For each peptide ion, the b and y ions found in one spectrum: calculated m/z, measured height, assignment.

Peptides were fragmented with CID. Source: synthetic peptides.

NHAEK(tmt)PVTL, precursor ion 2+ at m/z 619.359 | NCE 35
233.150/0.062 y2
252.109/0.438 b2
323.146/0.250 b3
405.227/0.312 b5++
429.271/0.656 y4
452.189/0.188 b4
453.753/0.094 b6++
458.289/0.031 y6++
503.288/0.844 b7++
553.811/1.000 b8++
562.337/0.562 y8++
786.529/0.281 y5
809.447/0.781 b5
915.571/0.500 y6
986.608/0.812 y7

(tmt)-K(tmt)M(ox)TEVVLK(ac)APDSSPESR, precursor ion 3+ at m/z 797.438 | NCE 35
262.151/0.050 y2
437.699/0.070 y8++
473.217/0.030 y9++
482.781/0.100 b4++
488.246/0.060 y4
532.315/0.200 b5++
558.270/0.020 y10++
575.278/0.030 y5
581.849/0.430 b6++
614.812/0.020 y11++
638.391/0.230 b7++
662.310/0.310 y6
664.346/0.020 y12++
713.880/0.010 y13++
723.444/1.000 b8++
758.962/0.950 b9++
778.402/0.020 y14++
865.002/0.130 b11++
874.390/0.980 y8
908.518/0.020 b12++
945.427/0.440 y9
952.034/0.030 b13++
964.554/0.010 b4
1000.561/0.010 b14++
1063.622/0.040 b5
1065.082/0.050 b15++
1108.598/0.030 b16++
1115.533/0.230 y10
1162.691/0.070 b6
1228.617/0.160 y11
1275.775/0.040 b7
1327.685/0.040 y12
1426.754/0.020 y13
1445.880/0.020 b8
1516.917/0.030 b9

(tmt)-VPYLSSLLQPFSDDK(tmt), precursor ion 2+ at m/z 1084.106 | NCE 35
329.239/0.170 b1
376.276/0.240 y1
491.303/0.160 y2
589.355/0.050 b3
606.330/0.030 y3
689.874/0.010 y10++
693.362/0.090 y4
702.439/0.110 b4
733.390/0.010 y11++
789.471/0.100 b5
840.430/0.030 y5
871.464/0.020 y13++
876.503/0.100 b6
919.991/0.150 y14++
937.483/1.000 y6
989.587/0.200 b7
1065.541/0.090 y7
1102.671/0.200 b8
1178.625/0.210 y8
1230.729/0.550 b9
1291.710/0.090 y9
1327.782/0.010 b10
1378.742/0.100 y10
1465.774/0.180 y11
1474.851/0.040 b11
1561.883/0.020 b12
1578.858/0.070 y12
1676.910/0.140 b13
1741.921/0.020 y13
1791.937/0.210 b14
1838.974/0.600 y14

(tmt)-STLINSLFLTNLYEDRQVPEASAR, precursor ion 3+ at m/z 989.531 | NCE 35
315.664/0.020 y6++
317.202/0.051 b1
404.225/0.283 y4
418.250/0.111 b2
429.227/0.010 y8++
507.278/1.000 y9++
531.334/0.242 b3
533.268/0.020 y5
564.791/0.202 y10++
629.313/0.020 y11++
630.321/0.384 y6
644.418/0.222 b4
729.389/0.101 y7
758.461/0.121 b5
767.386/0.071 y13++
824.408/0.071 y14++
845.493/0.162 b6
857.448/0.172 y8
874.932/0.121 y15++
931.474/0.091 y16++
958.577/0.273 b7
1005.008/0.111 y17++
1013.549/0.141 y9
1055.573/0.202 b16++
1061.550/0.172 y18++
1105.066/0.141 y19++
1105.646/0.434 b8
1119.602/0.273 b17++
1128.576/0.051 y10
1162.088/0.586 y20++
1169.136/0.657 b18++
1217.663/0.040 b19++
1218.729/0.657 b9
1257.618/0.020 y11
1275.172/0.162 y22++
1282.184/0.808 b20++
1317.703/0.121 b21++
1319.777/0.081 b10
1325.695/0.222 y23++
1361.219/0.192 b22++
1396.737/0.475 b23++
1420.682/0.030 y12
1433.820/0.061 b11
1546.904/0.081 b12
1709.968/0.030 b13
1839.010/0.061 b14
1954.037/0.303 b15

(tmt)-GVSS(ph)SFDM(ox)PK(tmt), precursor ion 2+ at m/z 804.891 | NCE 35
287.192/0.030 b1
376.276/0.340 y1
386.260/0.130 b2
473.292/0.450 b3
485.249/0.010 y6++
620.364/1.000 y3
640.290/0.050 b4
661.799/0.030 y9++
727.323/0.110 b5
735.391/0.110 y4
874.391/0.070 b6
882.459/0.060 y5
969.491/0.260 y6
989.418/0.820 b7
1136.453/0.210 b8
1223.522/0.030 y8
1233.506/0.040 b9
1322.590/0.010 y9

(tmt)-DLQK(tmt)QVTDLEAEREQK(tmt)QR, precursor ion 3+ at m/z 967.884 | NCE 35
303.178/0.044 y2
345.197/0.077 b1
458.281/0.044 b2
459.272/0.033 y5++
472.302/0.011 b4++
536.332/0.033 b5++
537.323/0.132 y6++
585.866/0.033 b6++
586.340/0.066 b3
636.390/0.066 b7++
637.362/0.242 y8++
660.435/0.077 y3
693.903/0.121 b8++
701.884/0.319 y9++
750.445/0.110 b9++
758.426/1.000 y10++
788.494/0.143 y4
814.967/0.088 b10++
815.939/0.066 y11++
850.485/0.022 b11++
866.463/0.110 y12++
915.006/0.143 b12++
915.997/0.714 y13++
917.537/0.253 y5
943.598/0.099 b4
993.057/0.022 b13++
1057.578/0.110 b14++
1071.656/0.055 b5
1073.638/0.033 y6
1121.608/0.066 b15++
1158.655/0.077 y15++
1170.725/0.066 b6
1202.680/0.066 y7
1222.685/0.055 y16++
1271.772/0.044 b7
1273.717/0.033 y8
1279.227/0.154 y17++
1300.237/0.044 b16++
1364.266/0.407 b17++
1386.799/0.429 b8
1499.883/0.022 b9
1515.844/0.055 y10
1628.926/0.033 b10
1630.871/0.022 y11
1829.006/0.033 b12

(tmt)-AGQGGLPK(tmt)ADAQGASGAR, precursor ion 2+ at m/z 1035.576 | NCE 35
358.229/0.030 b2
390.210/0.020 y4
486.287/0.040 b3
518.268/0.030 y6
543.309/0.040 b4
600.330/0.130 b5
646.327/0.010 y7
677.398/0.090 b10++
679.373/0.070 y12++
713.414/0.210 b6
717.364/1.000 y8
735.915/0.020 y13++
764.426/0.010 y14++
776.946/0.020 b12++
792.936/0.030 y15++
805.457/0.020 b13++
810.467/0.020 b7
832.391/0.100 y9
840.975/0.030 b14++
856.966/0.020 y16++
884.491/0.020 b15++
885.476/0.090 y17++
903.428/0.080 y10
913.002/0.030 b16++
948.521/0.070 b17++
1167.725/0.080 b8
1238.762/0.070 b9
1260.686/0.010 y11
1353.789/0.830 b10
1357.739/0.300 y12
1424.826/0.030 b11
1470.823/0.020 y13
1527.844/0.020 y14
1552.885/0.030 b12
1584.865/0.040 y15
1609.906/0.010 b13
1680.943/0.020 b14
1769.946/0.020 y17
1896.034/0.040 b17

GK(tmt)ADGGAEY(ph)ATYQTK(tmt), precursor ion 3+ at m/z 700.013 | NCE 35
243.666/0.020 b3++
301.179/0.030 b4++
303.195/0.030 y3++
329.690/0.010 b5++
358.200/0.050 b6++
376.276/0.550 y1
384.726/0.090 y4++
393.719/0.030 b7++
415.287/0.070 b2
435.250/0.010 y5++
458.240/0.070 b8++
470.769/0.060 y6++
477.323/0.750 y2
486.324/0.080 b3
579.755/0.310 b9++
592.284/0.110 y7++
601.351/0.230 b4
605.382/0.800 y3
615.274/0.660 b10++
656.805/0.790 y8++
658.372/0.300 b5
665.798/0.880 b11++
692.323/0.330 y9++
715.394/0.070 b6
720.834/0.060 y10++
747.329/0.430 b12++
749.345/0.080 y11++
768.445/0.450 y4
786.431/0.090 b7
806.858/0.050 y12++
811.358/1.000 b13++
842.377/0.040 y13++
861.882/0.660 b14++
869.493/0.310 y5
915.473/0.100 b8
940.530/0.140 y6
1158.503/0.040 b9
1183.560/0.040 y7
1229.540/0.060 b10
1330.588/0.040 b11
1493.651/0.010 b12

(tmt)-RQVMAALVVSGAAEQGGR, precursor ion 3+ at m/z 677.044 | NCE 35
289.162/0.030 y3
344.672/0.010 y7++
372.723/0.030 b4++
386.271/0.020 b1
408.242/0.040 b5++
416.699/0.030 y9++
417.220/0.100 y4
443.760/0.240 b6++
466.233/0.020 y10++
500.302/0.720 b7++
514.330/0.030 b2
515.767/0.040 y11++
546.263/0.140 y5
549.836/1.000 b8++
572.309/0.060 y12++
599.371/0.750 b9++
607.828/0.030 y13++
613.398/0.110 b3
617.300/0.200 y6
642.887/0.610 b10++
688.337/0.140 y7
706.916/0.240 b12++
708.867/0.030 y15++
742.434/0.170 b13++
744.439/0.030 b4
745.359/0.420 y8
758.401/0.030 y16++
806.956/0.140 b14++
815.476/0.050 b5
822.430/0.020 y17++
832.391/0.570 y9
870.985/0.090 b15++
886.513/0.100 b6
899.496/0.080 b16++
928.007/0.040 b17++
931.459/0.350 y10
999.597/0.120 b7
1030.528/0.080 y11
1098.666/0.090 b8
1143.612/0.020 y12
1197.734/0.060 b9

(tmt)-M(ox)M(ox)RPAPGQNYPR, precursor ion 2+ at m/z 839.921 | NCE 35
272.172/0.086 y2
367.683/0.052 y6++
377.206/0.034 b1
435.235/0.121 y3
500.254/0.034 y9++
524.241/0.034 b2
549.278/0.103 y4
565.786/0.017 b8++
578.305/0.138 y10++
651.822/0.224 y11++
677.337/0.103 y5
680.342/0.362 b3
704.339/0.190 b10++
734.358/0.086 y6
752.866/0.103 b11++
848.432/0.052 b5
902.448/0.034 y8
999.501/1.000 y9
1002.506/0.034 b7
1130.565/0.034 b8
1155.602/0.034 y10
1244.608/0.069 b9
1407.671/0.138 b10
1504.724/0.034 b11

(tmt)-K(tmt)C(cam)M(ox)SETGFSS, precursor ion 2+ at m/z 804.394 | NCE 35
498.219/0.036 y5
555.788/0.527 b5++
587.428/0.218 b1
606.312/0.400 b6++
627.262/0.018 y6
634.823/0.673 b7++
708.357/1.000 b8++
714.294/0.182 y7
747.459/0.055 b2
751.873/0.782 b9++
894.494/0.036 b3
981.526/0.036 b4
1021.360/0.018 y9
1110.569/0.127 b5
1211.616/0.018 b6
1268.638/0.036 b7